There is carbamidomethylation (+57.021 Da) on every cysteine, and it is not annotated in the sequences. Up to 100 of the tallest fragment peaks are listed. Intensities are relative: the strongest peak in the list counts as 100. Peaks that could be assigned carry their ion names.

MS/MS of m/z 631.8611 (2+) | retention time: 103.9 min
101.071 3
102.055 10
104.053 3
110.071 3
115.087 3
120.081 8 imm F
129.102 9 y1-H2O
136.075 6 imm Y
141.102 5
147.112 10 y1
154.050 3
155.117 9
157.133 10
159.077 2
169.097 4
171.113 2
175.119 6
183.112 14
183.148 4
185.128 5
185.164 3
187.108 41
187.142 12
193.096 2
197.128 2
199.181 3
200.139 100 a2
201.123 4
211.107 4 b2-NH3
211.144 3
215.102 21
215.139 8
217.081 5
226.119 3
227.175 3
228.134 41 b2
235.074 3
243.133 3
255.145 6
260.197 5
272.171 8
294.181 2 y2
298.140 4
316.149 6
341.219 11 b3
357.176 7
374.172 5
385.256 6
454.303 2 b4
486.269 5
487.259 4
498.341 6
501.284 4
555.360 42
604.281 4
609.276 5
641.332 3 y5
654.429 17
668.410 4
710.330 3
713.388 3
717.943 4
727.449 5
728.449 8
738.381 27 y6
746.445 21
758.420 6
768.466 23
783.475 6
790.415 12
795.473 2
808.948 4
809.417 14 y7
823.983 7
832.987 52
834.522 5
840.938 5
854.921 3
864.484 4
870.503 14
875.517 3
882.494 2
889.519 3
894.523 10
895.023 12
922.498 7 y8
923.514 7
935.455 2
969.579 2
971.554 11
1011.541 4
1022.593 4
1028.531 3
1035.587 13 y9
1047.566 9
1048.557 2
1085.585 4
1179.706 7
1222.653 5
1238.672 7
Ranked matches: {"NILLAPPSYFK": "99%"}
Formula: C62H95N13O15; Precursor error: +0.5 ppm; Share of listed intensity explained: 29%; Bond coverage: 7 of 10; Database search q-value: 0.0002; Measured neutral mass: 1261.708 Da; Residues whose order the peaks leave open: N1-I2, P7-Y9
Probably mixed in: NLETVRPIVSEVGLLPR, charge 3, m/z 631.37; its peaks: y1 175.119, y2 272.171, b3 357.176, y3 385.256, y4 498.341, y5 555.360, y6 654.429, b6 713.388, y7 783.475, y8 870.503, b9 1022.593, y11 1179.706, b11 1238.672

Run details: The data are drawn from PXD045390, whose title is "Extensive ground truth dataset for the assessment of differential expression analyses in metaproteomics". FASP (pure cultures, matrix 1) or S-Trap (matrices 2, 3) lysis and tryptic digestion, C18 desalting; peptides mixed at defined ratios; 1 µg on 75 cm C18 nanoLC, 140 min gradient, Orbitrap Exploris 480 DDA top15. Cleavage enzyme: trypsin. Acquisition: HCD on Orbitrap Exploris 480.